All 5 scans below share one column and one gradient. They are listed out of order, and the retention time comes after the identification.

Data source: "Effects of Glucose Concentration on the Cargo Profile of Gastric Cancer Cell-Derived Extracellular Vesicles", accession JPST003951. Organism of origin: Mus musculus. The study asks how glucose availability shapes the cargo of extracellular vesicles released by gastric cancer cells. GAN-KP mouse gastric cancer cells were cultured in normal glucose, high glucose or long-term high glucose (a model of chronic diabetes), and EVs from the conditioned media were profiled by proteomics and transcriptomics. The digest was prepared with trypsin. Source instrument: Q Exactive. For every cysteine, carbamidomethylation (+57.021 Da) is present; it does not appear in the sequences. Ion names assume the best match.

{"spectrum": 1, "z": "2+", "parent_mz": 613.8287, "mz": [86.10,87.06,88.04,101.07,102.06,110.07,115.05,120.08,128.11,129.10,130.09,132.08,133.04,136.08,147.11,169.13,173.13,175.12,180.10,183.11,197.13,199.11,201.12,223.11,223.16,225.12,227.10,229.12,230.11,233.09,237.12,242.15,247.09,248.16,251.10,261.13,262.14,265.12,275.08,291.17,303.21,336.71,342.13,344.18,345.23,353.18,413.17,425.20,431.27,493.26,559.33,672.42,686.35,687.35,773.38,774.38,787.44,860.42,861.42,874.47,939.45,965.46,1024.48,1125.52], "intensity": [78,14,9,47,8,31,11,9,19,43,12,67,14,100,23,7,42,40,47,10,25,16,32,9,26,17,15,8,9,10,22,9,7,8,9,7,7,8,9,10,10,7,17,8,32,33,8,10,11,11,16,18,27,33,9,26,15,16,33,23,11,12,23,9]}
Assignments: 86.10 -> imm. L/I | 88.04 -> imm. D | 101.07 -> imm. Q | 175.12 -> y1+ | 197.13 -> a2+ | 225.12 -> b2+ | 303.21 -> y2+ | 336.71 -> y5++ | 353.18 -> b3+ | 431.27 -> y3+ | 493.26 -> y8-NH3++ | 559.33 -> y4+ | 672.42 -> y5+ | 787.44 -> y6+ | 874.47 -> y7+
ID: [Gln->pyro-Glu]-QLQSDLQQKR 99%
Recorded at 16.9 min

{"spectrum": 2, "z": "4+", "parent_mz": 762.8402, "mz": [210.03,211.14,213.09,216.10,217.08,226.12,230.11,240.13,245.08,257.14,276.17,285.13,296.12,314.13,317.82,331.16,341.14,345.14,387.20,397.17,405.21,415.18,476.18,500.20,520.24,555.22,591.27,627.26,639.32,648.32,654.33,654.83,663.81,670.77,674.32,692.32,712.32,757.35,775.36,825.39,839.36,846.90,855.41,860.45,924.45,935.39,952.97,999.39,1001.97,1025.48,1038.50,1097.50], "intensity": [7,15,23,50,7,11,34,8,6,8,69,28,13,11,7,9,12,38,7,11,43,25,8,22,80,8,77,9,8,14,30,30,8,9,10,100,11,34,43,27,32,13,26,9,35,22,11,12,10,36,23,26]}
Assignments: 213.09 -> internal PD | 216.10 -> b2+ | 217.08 -> internal SE | 245.08 -> internal DE | 276.17 -> y2+ | 296.12 -> internal EPS-H2O | 314.13 -> internal EPS | 341.14 -> internal PDQ | 345.14 -> b3+ | 387.20 -> y3-H2O+ | 405.21 -> y3+ | 415.18 -> internal PSET | 476.18 -> b4+ | 500.20 -> y8++ | 520.24 -> y4+ | 555.22 -> y9-H2O++ | 591.27 -> y5+ | 627.26 -> internal PSETPD | 639.32 -> b11-H2O++ | 648.32 -> b11++ | 674.32 -> y6-H2O+ | 692.32 -> y6+ | 775.36 -> y7-CH4SO+ | 825.39 -> b7+ | 839.36 -> y7+ | 846.90 -> b15-NH3++ | 855.41 -> b15++ | 924.45 -> b8+ | 935.39 -> y8-CH4SO+ | 999.39 -> y8+ | 1025.48 -> b18++ | 1038.50 -> b9+
ID: SQEMVHLVNKEPSETPDQCM[Oxidation]TADETR 99%
Recorded at 21.1 min

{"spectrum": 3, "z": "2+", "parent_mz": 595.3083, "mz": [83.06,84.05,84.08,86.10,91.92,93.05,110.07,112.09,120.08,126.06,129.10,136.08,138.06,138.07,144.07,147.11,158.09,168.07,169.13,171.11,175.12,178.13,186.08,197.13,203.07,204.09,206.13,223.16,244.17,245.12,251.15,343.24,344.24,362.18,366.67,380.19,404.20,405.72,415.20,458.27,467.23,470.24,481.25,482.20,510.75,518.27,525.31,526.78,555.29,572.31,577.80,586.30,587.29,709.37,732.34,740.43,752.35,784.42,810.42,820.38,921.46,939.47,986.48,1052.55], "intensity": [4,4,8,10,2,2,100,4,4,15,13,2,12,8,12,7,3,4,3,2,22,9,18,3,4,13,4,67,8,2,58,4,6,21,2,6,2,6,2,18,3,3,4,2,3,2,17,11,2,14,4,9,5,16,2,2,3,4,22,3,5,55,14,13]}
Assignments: 84.05 -> imm. E-H2O | 86.10 -> imm. L/I | 110.07 -> imm. H | 112.09 -> imm. R-NH3 | 158.09 -> y1-NH3+ | 169.13 -> internal PV-CO | 175.12 -> y1+ | 197.13 -> internal PV | 223.16 -> a2+ | 245.12 -> y2-NH3+ | 251.15 -> b2+ | 362.18 -> b3-H2O+ | 366.67 -> b6++ | 380.19 -> b3+ | 405.72 -> y7++ | 415.20 -> b7++ | 458.27 -> y4+ | 470.24 -> y8++ | 481.25 -> b4+ | 482.20 -> internal ETHN | 518.27 -> y9-NH3++ | 526.78 -> y9++ | 555.29 -> y5-NH3+ | 572.31 -> y5+ | 586.30 -> p-H2O++ | 709.37 -> y6+ | 732.34 -> b6+ | 810.42 -> y7+ | 921.46 -> y8-H2O+ | 939.47 -> y8+ | 1052.55 -> y9+
ID: HLETHNPVSR 99%
Recorded at 6.8 min

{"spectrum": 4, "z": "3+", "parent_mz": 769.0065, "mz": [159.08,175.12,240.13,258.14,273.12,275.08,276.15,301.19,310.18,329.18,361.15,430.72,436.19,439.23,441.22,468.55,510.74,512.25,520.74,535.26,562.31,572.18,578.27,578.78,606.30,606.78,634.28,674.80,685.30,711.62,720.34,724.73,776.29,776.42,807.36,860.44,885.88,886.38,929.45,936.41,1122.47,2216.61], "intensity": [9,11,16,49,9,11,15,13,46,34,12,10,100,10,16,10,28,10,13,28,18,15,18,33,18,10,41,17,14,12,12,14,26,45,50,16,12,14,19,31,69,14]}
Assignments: 258.14 -> y2-H2O+ | 273.12 -> internal SNA | 275.08 -> internal NC | 276.15 -> y2+ | 430.72 -> b7++ | 436.19 -> y3+ | 510.74 -> b8++ | 535.26 -> y4+ | 562.31 -> b4+ | 606.30 -> y5+ | 685.30 -> b11++ | 720.34 -> y6+ | 807.36 -> y7+ | 860.44 -> b7+ | 885.88 -> b15++ | 886.38 -> b15++ 13C | 936.41 -> y8+ | 1122.47 -> y10+
ID: KYRNPSNCYGEESNAVCEK 99%
Recorded at 9.7 min

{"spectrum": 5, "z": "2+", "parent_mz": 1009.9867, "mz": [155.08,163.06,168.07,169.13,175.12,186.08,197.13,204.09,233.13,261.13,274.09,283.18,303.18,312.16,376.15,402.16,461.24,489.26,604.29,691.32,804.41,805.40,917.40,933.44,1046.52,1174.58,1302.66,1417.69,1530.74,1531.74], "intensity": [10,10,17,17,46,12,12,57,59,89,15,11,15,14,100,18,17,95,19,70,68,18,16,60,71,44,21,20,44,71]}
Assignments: 175.12 -> y1+ | 197.13 -> b2-CH4SO+ | 233.13 -> a2+ | 261.13 -> b2+ | 303.18 -> y2+ | 312.16 -> b3-CH4SO+ | 376.15 -> b3+ | 489.26 -> y3+ | 604.29 -> y4+ | 691.32 -> y5+ | 804.41 -> y6+ | 933.44 -> y7+ | 1046.52 -> y8+ | 1174.58 -> y9+ | 1302.66 -> y10+ | 1530.74 -> b13+ | 1531.74 -> b13+ 13C
ID: M[Oxidation]LDINNQQLELSDWQR 99%
Recorded at 46.1 min